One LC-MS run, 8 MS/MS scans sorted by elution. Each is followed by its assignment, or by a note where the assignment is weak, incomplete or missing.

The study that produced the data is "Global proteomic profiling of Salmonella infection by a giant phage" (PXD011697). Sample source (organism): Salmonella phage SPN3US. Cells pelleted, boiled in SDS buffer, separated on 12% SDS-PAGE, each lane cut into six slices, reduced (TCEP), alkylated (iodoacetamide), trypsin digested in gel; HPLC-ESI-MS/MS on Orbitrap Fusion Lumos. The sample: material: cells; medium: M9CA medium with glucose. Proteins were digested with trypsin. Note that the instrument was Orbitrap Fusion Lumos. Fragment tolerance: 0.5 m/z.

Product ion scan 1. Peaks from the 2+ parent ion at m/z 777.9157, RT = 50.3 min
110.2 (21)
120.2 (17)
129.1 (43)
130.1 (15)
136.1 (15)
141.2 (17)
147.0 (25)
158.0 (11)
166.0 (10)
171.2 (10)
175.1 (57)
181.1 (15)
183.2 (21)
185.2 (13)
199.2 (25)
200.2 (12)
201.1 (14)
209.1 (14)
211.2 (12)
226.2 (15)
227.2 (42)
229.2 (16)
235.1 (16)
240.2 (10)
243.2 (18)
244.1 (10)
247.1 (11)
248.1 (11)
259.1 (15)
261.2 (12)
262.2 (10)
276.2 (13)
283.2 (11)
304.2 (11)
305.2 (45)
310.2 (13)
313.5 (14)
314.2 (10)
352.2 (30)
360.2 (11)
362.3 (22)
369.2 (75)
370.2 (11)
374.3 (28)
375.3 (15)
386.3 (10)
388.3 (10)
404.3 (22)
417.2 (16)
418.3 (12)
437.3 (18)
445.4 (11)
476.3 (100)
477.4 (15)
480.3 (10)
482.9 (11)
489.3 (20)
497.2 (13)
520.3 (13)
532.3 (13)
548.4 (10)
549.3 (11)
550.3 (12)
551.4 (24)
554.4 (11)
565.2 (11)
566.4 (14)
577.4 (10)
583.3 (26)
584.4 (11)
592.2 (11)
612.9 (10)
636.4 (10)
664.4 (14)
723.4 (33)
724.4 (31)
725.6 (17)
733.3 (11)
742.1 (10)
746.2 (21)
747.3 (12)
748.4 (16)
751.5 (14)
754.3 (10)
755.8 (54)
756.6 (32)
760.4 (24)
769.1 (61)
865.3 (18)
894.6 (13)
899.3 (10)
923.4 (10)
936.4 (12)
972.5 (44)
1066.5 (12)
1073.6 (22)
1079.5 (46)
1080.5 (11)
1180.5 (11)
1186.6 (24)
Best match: (+26)-RADITPANVDTVTR - 85%
Modifications: an acetaldehyde adduct on the N-terminus
Calculated monoisotopic mass: 1553.8162 Da
Backbone bonds with an ion: 8 of 13
Order taken from the database: A2-D3, P6-D10
Peak assignments: y1 +R 175.1 | y2 +T 276.2 | y3 +V 375.3 | y4 +T 476.3 | y9 972.5 | y10 +T 1073.6 | y11 +I 1186.6 | b1 +(+26)-R 183.2 | b3 +AD 369.2 | b5 +IT 583.3 | b10 1079.5 | b11 +T 1180.5 | y2-NH3 259.1 | b3-NH3 352.2 | b5-NH3 566.4 | a2 226.2 | p-H2O 2+ 769.1 | b3 13C 370.2 | y4 13C 477.4 | b5 13C 584.4 | b10 13C 1080.5

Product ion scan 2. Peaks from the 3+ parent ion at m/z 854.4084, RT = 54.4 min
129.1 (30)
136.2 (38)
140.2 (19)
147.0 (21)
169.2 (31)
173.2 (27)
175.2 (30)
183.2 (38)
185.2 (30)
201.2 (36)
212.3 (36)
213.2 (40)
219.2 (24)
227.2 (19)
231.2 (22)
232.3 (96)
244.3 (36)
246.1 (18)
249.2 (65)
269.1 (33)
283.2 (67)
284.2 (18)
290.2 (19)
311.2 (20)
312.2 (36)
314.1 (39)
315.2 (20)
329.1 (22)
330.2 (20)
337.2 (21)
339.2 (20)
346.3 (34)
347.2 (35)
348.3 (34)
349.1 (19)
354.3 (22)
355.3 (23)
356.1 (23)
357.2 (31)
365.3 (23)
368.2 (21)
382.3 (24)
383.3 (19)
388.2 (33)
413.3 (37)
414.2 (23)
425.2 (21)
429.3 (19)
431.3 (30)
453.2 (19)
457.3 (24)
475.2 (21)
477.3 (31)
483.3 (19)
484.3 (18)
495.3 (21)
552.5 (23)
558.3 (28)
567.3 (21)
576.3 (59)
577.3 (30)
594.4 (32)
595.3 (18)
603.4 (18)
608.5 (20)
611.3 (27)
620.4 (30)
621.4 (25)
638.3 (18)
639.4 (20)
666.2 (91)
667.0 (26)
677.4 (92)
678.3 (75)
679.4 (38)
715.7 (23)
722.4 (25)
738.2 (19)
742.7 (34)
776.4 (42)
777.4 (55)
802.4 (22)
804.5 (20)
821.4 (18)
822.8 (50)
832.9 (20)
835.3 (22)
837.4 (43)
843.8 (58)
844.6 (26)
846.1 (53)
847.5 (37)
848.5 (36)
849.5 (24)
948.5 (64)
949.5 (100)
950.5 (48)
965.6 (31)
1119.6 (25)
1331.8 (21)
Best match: VTETYPANPNGSPN(deam)GITAVTTENGR - 45%; else VTETYPANPNGSPNGITAVTTEN(deam)GR - 35%; else VTETYPANPN(deam)GSPNGITAVTTENGR - 10%
Localization is not certain.
Peak assignments, assuming the first: y1 +R 175.2 | y2 +G 232.3 | y3 +N 346.3 | y4 +E 475.2 | y5 +T 576.3 | y6 +T 677.4 | y6 2+ 339.2 | y7 +V 776.4 | y8 +A 847.5 | y9 +T 948.5 | y13 2+ 666.2 | y15 2+ +GS 738.2 | y17 2+ +PN 843.8 | b2 +VT 201.2 | b4 +ET 431.3 | b5 +Y 594.4 | b14 2+ 722.4 | y5-H2O 558.3 | b2-H2O 183.2 | b3-H2O 312.2 | b4-H2O 413.3 | a2 173.2 | imm. Y 136.2 | y5 13C 577.3

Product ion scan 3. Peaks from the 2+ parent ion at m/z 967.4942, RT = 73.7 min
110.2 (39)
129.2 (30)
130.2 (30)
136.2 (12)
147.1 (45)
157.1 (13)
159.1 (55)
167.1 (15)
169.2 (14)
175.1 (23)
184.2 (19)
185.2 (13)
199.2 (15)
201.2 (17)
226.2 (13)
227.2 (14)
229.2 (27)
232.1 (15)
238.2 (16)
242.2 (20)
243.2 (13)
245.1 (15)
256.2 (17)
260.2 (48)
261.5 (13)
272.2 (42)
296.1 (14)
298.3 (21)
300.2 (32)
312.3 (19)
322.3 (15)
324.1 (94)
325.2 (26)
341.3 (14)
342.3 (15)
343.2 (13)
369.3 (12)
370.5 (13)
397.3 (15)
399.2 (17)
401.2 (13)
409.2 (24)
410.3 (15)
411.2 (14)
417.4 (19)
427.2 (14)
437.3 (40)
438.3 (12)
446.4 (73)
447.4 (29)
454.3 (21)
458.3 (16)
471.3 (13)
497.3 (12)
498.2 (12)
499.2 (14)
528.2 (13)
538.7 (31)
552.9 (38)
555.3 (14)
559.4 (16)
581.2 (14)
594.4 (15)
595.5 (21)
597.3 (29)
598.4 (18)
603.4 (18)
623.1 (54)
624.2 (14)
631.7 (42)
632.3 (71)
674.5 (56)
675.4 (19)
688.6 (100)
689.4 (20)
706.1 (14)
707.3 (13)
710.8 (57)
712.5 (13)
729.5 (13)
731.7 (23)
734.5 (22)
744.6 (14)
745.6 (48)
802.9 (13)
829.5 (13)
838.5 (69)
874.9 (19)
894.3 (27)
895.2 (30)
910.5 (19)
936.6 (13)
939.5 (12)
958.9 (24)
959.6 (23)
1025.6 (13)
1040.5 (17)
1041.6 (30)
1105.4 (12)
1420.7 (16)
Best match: N(deam)AHIC(cam)HC(cam)PITGLIWIK - 90%
Modifications: deamidation on N1, carbamidomethylation on C5 and carbamidomethylation on C7
Chemical formula: C87H136N24O22S2
Calculated monoisotopic mass: 1932.9702 Da
Backbone bonds with an ion: 12 of 15
Order taken from the database: N1-H3, P8-I9
Peak assignments: y1 +K 147.1 | y2 +I 260.2 | y3 +W 446.4 | y4 +I 559.4 | y6 +GL 729.5 | y9 +PIT 1040.5 | b3 +N(deam)AH 324.1 | b4 +I 437.3 | b5 +C(cam) 597.3 | b6 +H 734.5 | b7 +C(cam) 894.3 | b9 2+ +PI 552.9 | b11 2+ +TG 631.7 | b12 2+ +L 688.6 | y1-H2O 129.2 | y2-H2O 242.2 | b2-H2O 169.2 | a3 296.1 | a4 409.2 | imm. H 110.2 | b4 13C 438.3 | y3 13C 447.4

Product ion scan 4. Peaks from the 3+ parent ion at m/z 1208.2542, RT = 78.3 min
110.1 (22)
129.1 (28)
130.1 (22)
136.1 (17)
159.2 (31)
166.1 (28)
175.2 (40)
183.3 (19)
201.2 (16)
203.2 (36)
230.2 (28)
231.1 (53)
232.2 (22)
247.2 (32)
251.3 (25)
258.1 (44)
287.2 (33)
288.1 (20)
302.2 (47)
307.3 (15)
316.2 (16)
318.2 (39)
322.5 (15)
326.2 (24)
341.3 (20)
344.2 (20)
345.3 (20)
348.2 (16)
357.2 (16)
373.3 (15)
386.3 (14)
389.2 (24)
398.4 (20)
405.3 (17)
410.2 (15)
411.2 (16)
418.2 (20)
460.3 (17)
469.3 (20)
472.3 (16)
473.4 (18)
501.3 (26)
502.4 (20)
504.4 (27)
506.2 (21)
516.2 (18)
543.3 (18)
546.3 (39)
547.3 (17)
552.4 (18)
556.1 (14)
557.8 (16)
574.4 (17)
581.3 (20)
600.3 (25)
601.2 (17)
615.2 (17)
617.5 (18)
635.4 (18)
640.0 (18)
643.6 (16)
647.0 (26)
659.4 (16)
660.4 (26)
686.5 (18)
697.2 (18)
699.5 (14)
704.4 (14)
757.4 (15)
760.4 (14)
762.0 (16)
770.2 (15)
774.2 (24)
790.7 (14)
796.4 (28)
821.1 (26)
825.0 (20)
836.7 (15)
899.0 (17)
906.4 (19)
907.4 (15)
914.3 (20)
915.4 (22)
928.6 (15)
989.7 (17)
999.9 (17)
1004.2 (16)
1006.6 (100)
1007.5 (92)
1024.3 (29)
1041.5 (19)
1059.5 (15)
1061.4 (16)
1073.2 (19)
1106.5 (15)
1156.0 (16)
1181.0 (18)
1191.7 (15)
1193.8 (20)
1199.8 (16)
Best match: VM(ox)AWMMDTYSMNHGTTVTGVVTGKPIHLGGSLGR as its M+2 isotope - 55%; else VMAWM(ox)MDTYSMNHGTTVTGVVTGKPIHLGGSLGR as its M+2 isotope - 30%; else VMAWMM(ox)DTYSMNHGTTVTGVVTGKPIHLGGSLGR as its M+2 isotope - 5%
Localization is not certain.
Peak assignments, assuming the first: y1 +R 175.2 | y2 +G 232.2 | y3 +L 345.3 | y6 +GGS 546.3 | y7 +L 659.4 | y8 +H 796.4 | y10 +PI 1006.6 | y12 +GK 1191.7 | y17 2+ 825.0 | y21 2+ 1004.2 | b2 +VM(ox) 247.2 | b3 +A 318.2 | b5 +WM 635.4 | y5-NH3 472.3 | imm. H 110.1 | imm. Y 136.1 | imm. W 159.2 | y6 13C 547.3

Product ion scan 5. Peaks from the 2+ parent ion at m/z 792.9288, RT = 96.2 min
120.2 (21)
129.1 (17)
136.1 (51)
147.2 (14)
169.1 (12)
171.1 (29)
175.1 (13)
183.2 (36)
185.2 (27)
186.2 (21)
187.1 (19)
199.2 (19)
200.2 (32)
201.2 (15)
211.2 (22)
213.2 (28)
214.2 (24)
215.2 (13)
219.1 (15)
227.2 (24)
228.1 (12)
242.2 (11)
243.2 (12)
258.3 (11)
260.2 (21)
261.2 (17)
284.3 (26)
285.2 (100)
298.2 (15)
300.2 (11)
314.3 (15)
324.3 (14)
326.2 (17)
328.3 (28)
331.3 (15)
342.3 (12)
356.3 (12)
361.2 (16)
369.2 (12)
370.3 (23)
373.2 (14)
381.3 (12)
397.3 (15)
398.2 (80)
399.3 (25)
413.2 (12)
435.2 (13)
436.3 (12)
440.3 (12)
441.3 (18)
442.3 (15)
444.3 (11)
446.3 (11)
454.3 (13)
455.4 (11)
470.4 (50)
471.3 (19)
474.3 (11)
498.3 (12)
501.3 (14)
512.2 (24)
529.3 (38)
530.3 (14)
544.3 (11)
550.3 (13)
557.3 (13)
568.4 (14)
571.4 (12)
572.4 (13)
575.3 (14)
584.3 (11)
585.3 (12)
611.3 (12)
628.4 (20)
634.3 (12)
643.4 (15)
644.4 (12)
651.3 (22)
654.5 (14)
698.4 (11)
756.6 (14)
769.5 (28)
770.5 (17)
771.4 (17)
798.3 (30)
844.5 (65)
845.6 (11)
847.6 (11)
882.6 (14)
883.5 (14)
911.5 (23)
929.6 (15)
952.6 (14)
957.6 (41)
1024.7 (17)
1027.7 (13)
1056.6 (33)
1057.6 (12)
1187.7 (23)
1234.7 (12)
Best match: (+26)-SGNLMVLPLDQMLK - 90%
Modifications: an acetaldehyde adduct on the N-terminus
Calculated monoisotopic mass: 1583.8415 Da
Backbone bonds with an ion: 9 of 13
Order taken from the database: S1-G2, P8-L9, D10-M12
Peak assignments: y1 +K 147.2 | y2 +L 260.2 | y5 +DQM 634.3 | y7 +PL 844.5 | y8 +L 957.6 | y9 +V 1056.6 | y10 +M 1187.7 | b2 +(+26)-SG 171.1 | b3 +N 285.2 | b4 +L 398.2 | b5 +M 529.3 | b6 +V 628.4 | y1-H2O 129.1 | y2-NH3 243.2 | y8-H2O 2+ 470.4 | b4-NH3 381.3 | b5-NH3 512.2 | b6-NH3 611.3 | a4 370.3 | a5 or y4-H2O 501.3 | b4 13C 399.3 | b5 13C 530.3 | y7 13C 845.6 | y9 13C 1057.6

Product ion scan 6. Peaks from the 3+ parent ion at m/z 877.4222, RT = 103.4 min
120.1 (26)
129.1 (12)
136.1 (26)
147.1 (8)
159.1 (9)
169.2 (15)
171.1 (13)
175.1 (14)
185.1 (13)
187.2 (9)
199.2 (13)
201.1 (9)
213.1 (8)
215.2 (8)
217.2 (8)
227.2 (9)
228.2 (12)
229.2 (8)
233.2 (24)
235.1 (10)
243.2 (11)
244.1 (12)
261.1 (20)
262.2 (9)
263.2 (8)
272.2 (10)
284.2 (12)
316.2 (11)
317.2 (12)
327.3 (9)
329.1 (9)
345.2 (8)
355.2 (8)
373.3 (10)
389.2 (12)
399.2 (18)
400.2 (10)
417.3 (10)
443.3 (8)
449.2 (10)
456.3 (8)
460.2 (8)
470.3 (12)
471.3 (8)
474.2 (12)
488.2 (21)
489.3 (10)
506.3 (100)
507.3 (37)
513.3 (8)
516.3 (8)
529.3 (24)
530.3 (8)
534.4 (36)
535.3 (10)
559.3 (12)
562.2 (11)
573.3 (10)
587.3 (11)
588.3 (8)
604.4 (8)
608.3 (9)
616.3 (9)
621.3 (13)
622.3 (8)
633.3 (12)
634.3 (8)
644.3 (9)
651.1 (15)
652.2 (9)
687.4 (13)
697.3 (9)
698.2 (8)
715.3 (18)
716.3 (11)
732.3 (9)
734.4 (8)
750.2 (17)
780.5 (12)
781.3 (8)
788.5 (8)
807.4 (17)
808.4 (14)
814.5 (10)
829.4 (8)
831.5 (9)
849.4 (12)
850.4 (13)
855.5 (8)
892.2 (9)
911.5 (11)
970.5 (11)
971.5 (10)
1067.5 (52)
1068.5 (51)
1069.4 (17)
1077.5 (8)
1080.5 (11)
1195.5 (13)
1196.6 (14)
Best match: DTN(deam)GVYVVPAFTGLGAPYWDPYAR - 95%
Modifications: deamidation on N3
Chemical formula: C124H172N28O36
Calculated monoisotopic mass: 2629.2489 Da
Backbone bonds with an ion: 10 of 23
Order taken from the database: D1-G4, Y6-V8, P9-L14, G15-A16, P21-A23
Peak assignments: y1 +R 175.1 | y4 +PYA 506.3 | y5 +D 621.3 | y6 +W 807.4 | y7 +Y 970.5 | y8 +P 1067.5 | y8 2+ 534.4 | y10 +GA 1195.5 | b4 389.2 | b5 +V 488.2 | b8 +YVV 849.4 | y2-H2O 228.2 | b7-H2O 732.3 | a5 460.2 | b12 2+ or b6-H2O 633.3 | imm. F 120.1 | imm. Y 136.1 | imm. W 159.1 | y4 13C 507.3

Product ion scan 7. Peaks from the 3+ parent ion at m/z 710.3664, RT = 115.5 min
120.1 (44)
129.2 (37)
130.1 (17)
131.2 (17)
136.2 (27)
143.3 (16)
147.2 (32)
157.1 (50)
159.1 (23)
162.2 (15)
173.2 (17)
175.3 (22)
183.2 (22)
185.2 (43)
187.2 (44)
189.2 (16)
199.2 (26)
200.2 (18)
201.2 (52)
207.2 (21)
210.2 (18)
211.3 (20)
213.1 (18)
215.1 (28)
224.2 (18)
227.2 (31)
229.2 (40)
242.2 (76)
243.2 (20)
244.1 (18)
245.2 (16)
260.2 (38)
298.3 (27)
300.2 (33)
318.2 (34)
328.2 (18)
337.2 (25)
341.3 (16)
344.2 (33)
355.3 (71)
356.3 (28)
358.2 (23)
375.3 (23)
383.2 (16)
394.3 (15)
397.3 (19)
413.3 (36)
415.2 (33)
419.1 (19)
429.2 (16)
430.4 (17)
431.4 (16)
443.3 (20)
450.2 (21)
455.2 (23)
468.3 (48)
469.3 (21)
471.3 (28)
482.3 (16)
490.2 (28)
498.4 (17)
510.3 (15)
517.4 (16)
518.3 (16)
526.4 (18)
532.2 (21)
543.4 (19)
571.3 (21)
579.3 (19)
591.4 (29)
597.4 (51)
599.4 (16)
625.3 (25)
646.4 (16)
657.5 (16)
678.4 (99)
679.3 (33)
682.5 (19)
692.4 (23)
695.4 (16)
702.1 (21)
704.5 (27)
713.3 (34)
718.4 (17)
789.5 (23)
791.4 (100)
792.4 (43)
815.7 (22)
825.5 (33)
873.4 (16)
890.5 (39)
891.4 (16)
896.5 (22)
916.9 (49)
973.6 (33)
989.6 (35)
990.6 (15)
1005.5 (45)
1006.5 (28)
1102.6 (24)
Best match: (ac)-AQLLEDLADLDVLSTDDLK - 80%
Peak assignments: y1 +K 147.2 | y2 +L 260.2 | y3 +D 375.3 | y4 +D 490.2 | y5 +T 591.4 | y6 +S 678.4 | y7 +L 791.4 | y8 +V 890.5 | y9 +D 1005.5 | b2 +(ac)-AQ 242.2 | b3 +L 355.3 | b4 +L 468.3 | b5 +E 597.4 | b7 +DL 825.5 | b8 +A 896.5 | y1-H2O 129.2 | b3-H2O 337.2 | b6-NH3 695.4 | p-H2O 3+ 704.5 | y6 13C 679.3 | y7 13C 792.4 | y8 13C 891.4 | y9 13C 1006.5

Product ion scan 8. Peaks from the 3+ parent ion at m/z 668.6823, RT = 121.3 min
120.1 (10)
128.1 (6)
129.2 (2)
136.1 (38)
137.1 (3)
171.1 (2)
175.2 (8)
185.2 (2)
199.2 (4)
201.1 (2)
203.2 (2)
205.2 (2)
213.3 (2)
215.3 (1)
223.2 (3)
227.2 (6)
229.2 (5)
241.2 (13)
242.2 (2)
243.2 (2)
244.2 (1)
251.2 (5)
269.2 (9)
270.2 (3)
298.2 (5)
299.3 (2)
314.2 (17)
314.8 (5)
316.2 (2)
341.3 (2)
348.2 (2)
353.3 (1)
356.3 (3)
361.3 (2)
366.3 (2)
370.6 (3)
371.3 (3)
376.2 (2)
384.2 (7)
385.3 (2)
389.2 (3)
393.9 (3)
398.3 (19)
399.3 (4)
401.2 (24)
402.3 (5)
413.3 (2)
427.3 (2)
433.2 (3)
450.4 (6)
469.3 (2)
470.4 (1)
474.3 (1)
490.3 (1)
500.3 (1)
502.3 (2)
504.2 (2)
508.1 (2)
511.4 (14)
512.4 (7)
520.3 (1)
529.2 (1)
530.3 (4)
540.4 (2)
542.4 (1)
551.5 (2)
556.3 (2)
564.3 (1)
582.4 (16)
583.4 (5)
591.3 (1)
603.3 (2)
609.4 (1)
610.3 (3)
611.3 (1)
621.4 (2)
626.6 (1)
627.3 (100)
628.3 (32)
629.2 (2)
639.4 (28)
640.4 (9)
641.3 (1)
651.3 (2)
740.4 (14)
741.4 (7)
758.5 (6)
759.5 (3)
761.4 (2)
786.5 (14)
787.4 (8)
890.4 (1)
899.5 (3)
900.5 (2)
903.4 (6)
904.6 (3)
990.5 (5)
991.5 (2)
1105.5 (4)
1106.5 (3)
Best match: (ac)-IIELAGFLDSYIPEPER - 90%
Modifications: acetylation on the N-terminus
Chemical formula: C93H142N20O29
Calculated monoisotopic mass: 2003.0252 Da
Backbone bonds with an ion: 14 of 16
Order taken from the database: I1-I2, P15-E16
Peak assignments: y1 +R 175.2 | y3 +PE 401.2 | y4 +E 530.3 | y5 +P 627.3 | y5 2+ 314.2 | y6 +I 740.4 | y7 +Y 903.4 | y8 +S 990.5 | y9 +D 1105.5 | b2 +(ac)-II 269.2 | b3 +E 398.3 | b4 +L 511.4 | b5 +A 582.4 | b6 +G 639.4 | b7 +F 786.5 | b8 +L 899.5 | b8 2+ 450.4 | y3-NH3 384.2 | b2-H2O 251.2 | b6-H2O 621.4 | a1 128.1 | a2 241.2 | a7 758.5 | imm. F 120.1 | imm. Y 136.1 | y3-NH3 13C 385.3 | b3 13C 399.3 | y3 13C 402.3 | b5 13C 583.4 | y5 13C 628.3 | b6 13C 640.4 | y6 13C 741.4 | b7 13C 787.4 | b8 13C 900.5 | y7 13C 904.6 | y8 13C 991.5 | y9 13C 1106.5